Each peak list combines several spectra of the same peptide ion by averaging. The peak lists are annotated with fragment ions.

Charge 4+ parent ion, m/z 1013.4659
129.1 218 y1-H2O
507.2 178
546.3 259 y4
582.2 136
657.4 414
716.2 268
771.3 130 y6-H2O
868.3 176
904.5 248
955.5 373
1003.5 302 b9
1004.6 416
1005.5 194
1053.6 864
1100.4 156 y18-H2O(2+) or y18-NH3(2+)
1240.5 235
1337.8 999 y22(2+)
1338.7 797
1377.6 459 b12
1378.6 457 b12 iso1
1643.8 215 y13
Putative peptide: TRPVGM[+15.9949]SEEM[+15.9949]NLPVNM[+15.9949]LPVTYPQSHNYQQDDFHK - uncertain

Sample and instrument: The sample was obtained from Zea mays. Precursors were fragmented using HCD. Fragments were measured at unit resolution, so match them within 0.5 m/z.